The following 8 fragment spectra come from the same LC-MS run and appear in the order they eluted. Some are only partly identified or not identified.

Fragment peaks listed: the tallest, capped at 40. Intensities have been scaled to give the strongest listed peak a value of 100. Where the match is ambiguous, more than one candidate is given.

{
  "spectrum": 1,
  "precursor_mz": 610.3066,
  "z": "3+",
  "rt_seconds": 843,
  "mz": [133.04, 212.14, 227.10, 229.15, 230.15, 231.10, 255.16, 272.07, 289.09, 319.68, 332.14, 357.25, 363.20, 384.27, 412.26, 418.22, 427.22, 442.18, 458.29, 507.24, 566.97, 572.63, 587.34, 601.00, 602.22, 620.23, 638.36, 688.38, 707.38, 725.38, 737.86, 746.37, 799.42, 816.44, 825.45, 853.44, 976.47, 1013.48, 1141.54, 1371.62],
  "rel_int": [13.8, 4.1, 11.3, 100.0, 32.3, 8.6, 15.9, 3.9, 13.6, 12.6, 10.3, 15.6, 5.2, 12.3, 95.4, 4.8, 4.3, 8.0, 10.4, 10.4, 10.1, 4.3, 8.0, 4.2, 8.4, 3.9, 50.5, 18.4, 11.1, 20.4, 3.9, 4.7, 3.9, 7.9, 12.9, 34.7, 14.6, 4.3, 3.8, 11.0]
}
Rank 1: GRVVPESQC[Carbamidomethyl]QTETKPL
Est. probability: 99%
Also possible: n/a
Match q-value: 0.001
Assignments:
229.15 → y2+
357.25 → y3+
458.29 → y4+
587.34 → y5+
688.38 → y6+
816.44 → y7+
976.47 → y8+
412.26 → b4+
255.16 → b5++
638.36 → b6+
319.68 → b6++
725.38 → b7+
363.20 → b7++
853.44 → b8+
427.22 → b8++
1013.48 → b9+
507.24 → b9++
1141.54 → b10+
1371.62 → b12+
799.42 → y7-NH3+
707.38 → b7-H2O+
418.22 → b8-H2O++
384.27 → a4+
825.45 → a8+
212.14 → internal-TK-H2O
227.10 → internal-PE
230.15 → internal-TK
231.10 → internal-TE
289.09 → internal-QC[Carbamidomethyl]
332.14 → internal-TET
133.04 → C(cam) immonium

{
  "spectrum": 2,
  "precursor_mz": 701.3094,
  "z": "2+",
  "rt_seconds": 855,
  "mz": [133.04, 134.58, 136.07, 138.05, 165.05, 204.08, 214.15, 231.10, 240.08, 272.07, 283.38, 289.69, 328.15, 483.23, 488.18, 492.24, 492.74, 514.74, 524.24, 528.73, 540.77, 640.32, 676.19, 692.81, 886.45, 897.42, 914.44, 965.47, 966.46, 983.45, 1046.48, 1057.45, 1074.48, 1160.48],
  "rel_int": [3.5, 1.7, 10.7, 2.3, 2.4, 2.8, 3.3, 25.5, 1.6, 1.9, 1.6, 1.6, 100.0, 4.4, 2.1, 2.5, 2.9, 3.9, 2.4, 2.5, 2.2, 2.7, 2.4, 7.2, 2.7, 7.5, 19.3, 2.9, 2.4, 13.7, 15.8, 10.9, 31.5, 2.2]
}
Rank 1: QLC[Carbamidomethyl]RVQEC[Carbamidomethyl]PPD
Est. probability: 90%
Also possible: n/a
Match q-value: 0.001
Assignments:
231.10 → y2+
328.15 → y3+
488.18 → y4+
1160.48 → y9+
914.44 → b7+
1074.48 → b8+
640.32 → b5-NH3+
897.42 → b7-NH3+
1057.45 → b8-NH3+
528.73 → b8-H2O++
214.15 → a2+
886.45 → a7+
1046.48 → a8+
692.81 → parent-NH3++
133.04 → C(cam) immonium

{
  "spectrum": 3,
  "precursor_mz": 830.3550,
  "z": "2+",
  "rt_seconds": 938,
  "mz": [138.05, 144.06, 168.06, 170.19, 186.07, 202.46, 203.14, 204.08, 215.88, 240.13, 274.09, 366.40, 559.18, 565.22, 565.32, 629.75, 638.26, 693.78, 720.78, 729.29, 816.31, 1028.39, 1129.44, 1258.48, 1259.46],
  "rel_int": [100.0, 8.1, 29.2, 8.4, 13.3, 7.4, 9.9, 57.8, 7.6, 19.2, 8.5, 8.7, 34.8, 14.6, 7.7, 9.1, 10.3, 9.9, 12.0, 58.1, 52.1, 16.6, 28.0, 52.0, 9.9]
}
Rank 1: KEPAC[Carbamidomethyl]DDPDTEQAAL
Est. probability: 90%
Also possible: n/a
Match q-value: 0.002
Assignments:
203.14 → y2+
816.31 → b7+
1028.39 → b9+
1129.44 → b10+
565.22 → b10++
1258.48 → b11+
629.75 → b11++
693.78 → b12++
729.29 → b13++
240.13 → b2-H2O+
720.78 → b13-NH3++
559.18 → internal-PAC[Carbamidomethyl]DD

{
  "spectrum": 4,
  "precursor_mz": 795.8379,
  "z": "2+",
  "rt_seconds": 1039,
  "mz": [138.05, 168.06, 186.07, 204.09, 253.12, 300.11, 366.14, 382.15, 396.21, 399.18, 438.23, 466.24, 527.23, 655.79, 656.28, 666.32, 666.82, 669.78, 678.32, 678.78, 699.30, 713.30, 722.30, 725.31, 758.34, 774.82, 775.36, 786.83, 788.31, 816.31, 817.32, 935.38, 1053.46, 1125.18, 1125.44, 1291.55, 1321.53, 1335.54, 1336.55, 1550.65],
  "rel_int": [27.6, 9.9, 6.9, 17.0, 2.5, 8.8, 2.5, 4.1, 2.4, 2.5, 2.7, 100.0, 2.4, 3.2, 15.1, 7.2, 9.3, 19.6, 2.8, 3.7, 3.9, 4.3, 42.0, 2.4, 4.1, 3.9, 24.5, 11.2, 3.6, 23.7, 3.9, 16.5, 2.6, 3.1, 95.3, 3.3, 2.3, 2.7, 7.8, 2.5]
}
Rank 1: C[Pyro-carbamidomethyl]RVQEC[Carbamidomethyl]PPDGRSF
Est. probability: 75%
Also possible: something else [25%]
Assignments:
253.12 → y2+
466.24 → y4+
678.32 → y6+
775.36 → y7+
935.38 → y8+
1291.55 → y11+
300.11 → b2+
399.18 → b3+
527.23 → b4+
656.28 → b5+
816.31 → b6+
1125.44 → b9+
669.78 → b11++
713.30 → b12++
758.34 → y7-NH3+
382.15 → b3-NH3+
1321.53 → b11-NH3+
788.31 → a6+
786.83 → parent-H2O++

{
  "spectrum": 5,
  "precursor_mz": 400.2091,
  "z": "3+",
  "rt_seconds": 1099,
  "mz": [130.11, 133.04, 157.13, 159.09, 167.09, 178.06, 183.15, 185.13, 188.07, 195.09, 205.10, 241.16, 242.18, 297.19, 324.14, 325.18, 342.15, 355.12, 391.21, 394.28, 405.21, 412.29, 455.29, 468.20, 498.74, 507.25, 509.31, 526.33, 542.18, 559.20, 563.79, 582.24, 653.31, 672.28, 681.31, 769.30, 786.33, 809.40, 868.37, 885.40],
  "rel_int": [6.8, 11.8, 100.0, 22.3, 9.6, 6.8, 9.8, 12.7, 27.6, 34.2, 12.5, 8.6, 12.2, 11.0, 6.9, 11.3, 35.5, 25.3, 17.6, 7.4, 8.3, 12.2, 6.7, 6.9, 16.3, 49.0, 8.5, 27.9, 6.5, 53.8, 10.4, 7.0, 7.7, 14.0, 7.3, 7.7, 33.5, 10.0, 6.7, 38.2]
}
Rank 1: AIKVNLC[Carbamidomethyl]GHW picked at isotope +1
Est. probability: 99%
Also possible: n/a
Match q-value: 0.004
Assignments:
205.10 → y1+
342.15 → y2+
559.20 → y4+
786.33 → y6+
885.40 → y7+
507.25 → y8++
563.79 → y9++
185.13 → b2+
412.29 → b4+
526.33 → b5+
324.14 → y2-H2O+
769.30 → y6-NH3+
868.37 → y7-NH3+
498.74 → y8-NH3++
394.28 → b4-H2O+
509.31 → b5-NH3+
157.13 → a2+
167.09 → internal-GH-CO
195.09 → internal-GH
242.18 → internal-IK
355.12 → internal-C[Carbamidomethyl]GH
455.29 → internal-IKVN
468.20 → internal-LC[Carbamidomethyl]GH
133.04 → C(cam) immonium
159.09 → W immonium

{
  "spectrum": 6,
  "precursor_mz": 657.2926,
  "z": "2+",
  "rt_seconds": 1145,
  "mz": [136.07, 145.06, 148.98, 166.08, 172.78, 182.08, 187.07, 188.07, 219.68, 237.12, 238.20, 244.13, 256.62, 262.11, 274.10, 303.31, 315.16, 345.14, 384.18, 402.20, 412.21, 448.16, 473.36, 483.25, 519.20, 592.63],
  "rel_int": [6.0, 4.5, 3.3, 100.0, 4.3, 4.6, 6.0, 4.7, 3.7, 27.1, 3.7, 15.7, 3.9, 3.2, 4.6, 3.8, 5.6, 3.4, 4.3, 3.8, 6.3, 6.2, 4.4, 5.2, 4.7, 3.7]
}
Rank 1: SGVASVESSSGEAF
Est. probability: 90%
Also possible: n/a
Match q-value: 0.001
Assignments:
166.08 → y1+
237.12 → y2+
145.06 → b2+
244.13 → b3+
315.16 → b4+
402.20 → b5+
384.18 → b5-H2O+
483.25 → b6-H2O+
187.07 → internal-GE
345.14 → internal-SGEA

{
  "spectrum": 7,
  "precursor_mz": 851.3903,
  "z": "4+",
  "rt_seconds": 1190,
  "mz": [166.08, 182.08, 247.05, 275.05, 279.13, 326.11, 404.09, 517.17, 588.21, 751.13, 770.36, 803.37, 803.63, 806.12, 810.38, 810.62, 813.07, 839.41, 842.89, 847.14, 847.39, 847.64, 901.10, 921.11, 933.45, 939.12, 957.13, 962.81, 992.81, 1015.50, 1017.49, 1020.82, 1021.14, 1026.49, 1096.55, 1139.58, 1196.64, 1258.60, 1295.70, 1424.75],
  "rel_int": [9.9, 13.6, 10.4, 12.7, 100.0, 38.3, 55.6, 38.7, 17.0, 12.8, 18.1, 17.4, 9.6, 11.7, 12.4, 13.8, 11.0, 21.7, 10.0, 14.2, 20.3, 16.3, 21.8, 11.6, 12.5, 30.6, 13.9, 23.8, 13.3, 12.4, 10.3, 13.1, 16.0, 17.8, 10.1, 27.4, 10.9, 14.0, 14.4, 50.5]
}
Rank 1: C[Pyro-carbamidomethyl]MELANGKPQIRSGPEC[Carbamidomethyl]GLARKPPEESTC[Carbamidomethyl]F
Est. probability: 40%
Also possible: something else [60%]
Assignments:
166.08 → y1+
326.11 → y2+
1258.60 → y22++
839.41 → y22+++
901.10 → y24+++
939.12 → y25+++
962.81 → y26+++
275.05 → b2+
404.09 → b3+
517.17 → b4+
588.21 → b5+
770.36 → b21+++
813.07 → b22+++
992.81 → b27+++
1026.49 → b28+++
803.37 → b15-NH3++
247.05 → a2+
847.14 → parent-NH3++++
847.39 → parent-NH3++++ iso1
847.64 → parent-NH3++++ iso2

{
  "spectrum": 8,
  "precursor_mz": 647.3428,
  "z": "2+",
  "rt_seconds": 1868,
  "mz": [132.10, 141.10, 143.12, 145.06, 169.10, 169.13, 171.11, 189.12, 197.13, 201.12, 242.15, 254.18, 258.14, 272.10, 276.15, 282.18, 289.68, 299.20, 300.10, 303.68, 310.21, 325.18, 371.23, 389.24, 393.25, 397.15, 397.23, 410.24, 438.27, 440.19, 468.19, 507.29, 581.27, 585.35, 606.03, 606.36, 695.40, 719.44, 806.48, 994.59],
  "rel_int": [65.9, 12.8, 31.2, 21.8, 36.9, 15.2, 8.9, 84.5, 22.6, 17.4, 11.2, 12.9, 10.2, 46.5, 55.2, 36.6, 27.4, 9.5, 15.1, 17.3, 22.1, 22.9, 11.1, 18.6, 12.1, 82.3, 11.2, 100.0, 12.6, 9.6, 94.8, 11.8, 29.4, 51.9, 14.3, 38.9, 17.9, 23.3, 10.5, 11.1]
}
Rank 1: C[Pyro-carbamidomethyl]GVPAIQPVLSGL
Est. probability: 70%
Also possible: something else [30%]
Assignments:
132.10 → y1+
189.12 → y2+
276.15 → y3+
389.24 → y4+
585.35 → y6+
994.59 → y10+
300.10 → b3+
397.15 → b4+
468.19 → b5+
581.27 → b6+
171.11 → y2-H2O+
258.14 → y3-H2O+
371.23 → y4-H2O+
695.40 → y7-H2O+
272.10 → a3+
440.19 → a5+
141.10 → internal-PA-CO
145.06 → internal-SG
169.10 → internal-PA
169.13 → internal-VP-CO
197.13 → internal-VP
201.12 → internal-LS
242.15 → internal-IQ
282.18 → internal-PAI
310.21 → internal-PVL
325.18 → internal-QPV
410.24 → internal-PAIQ
438.27 → internal-IQPV
507.29 → internal-PAIQP
606.36 → internal-PAIQPV

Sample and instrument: Source organism: Mus musculus. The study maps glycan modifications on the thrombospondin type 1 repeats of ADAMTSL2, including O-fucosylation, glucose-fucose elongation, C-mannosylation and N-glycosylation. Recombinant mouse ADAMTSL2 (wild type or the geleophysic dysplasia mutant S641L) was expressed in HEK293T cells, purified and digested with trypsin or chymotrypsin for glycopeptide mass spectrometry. The sample: strain: HEK293T (expression host); material: purified recombinant ADAMTSL2-Myc-6xHis protein. The protease used was chymotrypsin. Acquisition details: instrument Q Exactive, fragmentation HCD.